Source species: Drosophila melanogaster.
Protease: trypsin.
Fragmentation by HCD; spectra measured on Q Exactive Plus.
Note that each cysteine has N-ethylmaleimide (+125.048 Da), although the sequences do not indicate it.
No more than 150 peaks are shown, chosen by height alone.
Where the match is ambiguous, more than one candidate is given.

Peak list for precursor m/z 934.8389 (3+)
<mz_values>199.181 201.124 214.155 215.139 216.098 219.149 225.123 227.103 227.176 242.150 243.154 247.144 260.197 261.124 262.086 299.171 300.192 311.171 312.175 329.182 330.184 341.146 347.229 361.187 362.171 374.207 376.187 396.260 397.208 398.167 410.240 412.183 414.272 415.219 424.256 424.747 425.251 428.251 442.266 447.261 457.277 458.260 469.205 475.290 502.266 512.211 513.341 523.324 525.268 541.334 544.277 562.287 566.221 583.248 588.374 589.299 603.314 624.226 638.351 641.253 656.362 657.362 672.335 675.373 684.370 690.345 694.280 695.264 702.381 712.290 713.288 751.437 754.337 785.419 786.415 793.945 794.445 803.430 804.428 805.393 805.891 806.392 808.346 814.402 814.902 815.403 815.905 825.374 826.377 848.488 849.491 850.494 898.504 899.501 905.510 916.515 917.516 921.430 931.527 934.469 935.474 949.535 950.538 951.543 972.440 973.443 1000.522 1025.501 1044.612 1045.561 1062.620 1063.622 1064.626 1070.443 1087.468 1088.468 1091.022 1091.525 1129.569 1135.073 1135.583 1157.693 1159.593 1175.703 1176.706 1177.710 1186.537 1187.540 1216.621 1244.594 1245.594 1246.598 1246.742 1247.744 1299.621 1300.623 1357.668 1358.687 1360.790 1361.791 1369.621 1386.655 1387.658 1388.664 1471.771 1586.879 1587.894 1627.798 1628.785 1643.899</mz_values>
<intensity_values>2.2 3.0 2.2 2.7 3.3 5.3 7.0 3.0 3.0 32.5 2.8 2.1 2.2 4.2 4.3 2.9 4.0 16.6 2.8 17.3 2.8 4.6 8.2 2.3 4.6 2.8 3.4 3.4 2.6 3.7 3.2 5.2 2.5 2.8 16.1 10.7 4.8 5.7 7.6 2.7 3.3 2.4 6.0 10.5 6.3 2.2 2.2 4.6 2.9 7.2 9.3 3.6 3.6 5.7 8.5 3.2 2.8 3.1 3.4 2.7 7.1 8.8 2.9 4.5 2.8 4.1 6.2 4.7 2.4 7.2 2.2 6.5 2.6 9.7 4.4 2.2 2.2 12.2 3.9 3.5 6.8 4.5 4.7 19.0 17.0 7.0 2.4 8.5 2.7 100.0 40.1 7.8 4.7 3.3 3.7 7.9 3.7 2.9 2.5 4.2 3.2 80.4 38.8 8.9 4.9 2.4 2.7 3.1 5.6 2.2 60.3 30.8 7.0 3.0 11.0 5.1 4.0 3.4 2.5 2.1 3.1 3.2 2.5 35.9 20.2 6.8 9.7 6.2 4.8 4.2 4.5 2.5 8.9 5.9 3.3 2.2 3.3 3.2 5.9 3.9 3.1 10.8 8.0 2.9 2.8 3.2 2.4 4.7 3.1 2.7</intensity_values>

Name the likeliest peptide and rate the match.
IQSIVDFIENGPENALLTPYIQSLK
Conf.: 99%
Runners-up: none

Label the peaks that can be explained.
848.488 → y7
949.535 → y8
1062.620 → y9
849.491 → y7 iso1
950.538 → y8 iso1
1175.703 → y10
242.150 → b2
1063.622 → y9 iso1
1176.706 → y10 iso1
329.182 → b3
311.171 → b3-H2O
424.256 → b4-H2O
803.430 → b7
424.747 → y7++
475.290 → y4
785.419 → b7-H2O
1246.742 → y11
951.543 → y8 iso2
588.374 → y5
347.229 → y3
916.515 → b8
850.494 → y7 iso2
442.266 → b4
541.334 → b5
656.362 → b6
1064.626 → y9 iso2
225.123 → b2-NH3
1177.710 → y10 iso2
751.437 → y6
502.266 → internal PYIQ
1360.790 → y12
1247.744 → y11 iso1
428.251 → internal QSIV
1044.612 → y9-H2O
412.183 → internal PENA
1216.621 → b11
425.251 → y7++ iso1
898.504 → b8-H2O
1627.798 → b15
341.146 → internal PEN
523.324 → b5-H2O
362.171 → internal VDF
261.124 → internal PY
300.192 → internal SIV
1361.791 → y12 iso1
804.428 → b7 iso1
398.167 → internal ENGP
917.516 → b8 iso1
376.187 → internal DFI
638.351 → b6-H2O
457.277 → y4-H2O
899.501 → b8-H2O iso1
216.098 → internal QS
1586.879 → y14
589.299 → internal PYIQS
1157.693 → y10-H2O
201.124 → internal SI
227.176 → internal LL
227.103 → internal PE
525.268 → internal PENAL
299.171 → internal NAL
415.219 → internal SIVD
374.207 → internal PYI
330.184 → b3 iso1
243.154 → b2 iso1
312.175 → b3-H2O iso1
215.139 → internal LT
1643.899 → y15
414.272 → a4
1159.593 → b10
931.527 → y8-H2O
1587.894 → y14 iso1
458.260 → y4-NH3
702.381 → internal PYIQSL
199.181 → internal LL-CO
260.197 → y2
794.445 → y14++ iso1
1045.561 → b9
214.155 → a2
793.945 → y14++
513.341 → a5

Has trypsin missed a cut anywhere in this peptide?
None were missed.

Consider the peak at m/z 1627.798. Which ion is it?
Peak at m/z 1627.798, assigned b15: the first 15 residues (IQSIVDFIENGPENA), charge 1+.

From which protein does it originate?
Eukaryotic translation initiation factor 3 subunit A (eIF3a, Q9VN25), residues 411 to 435.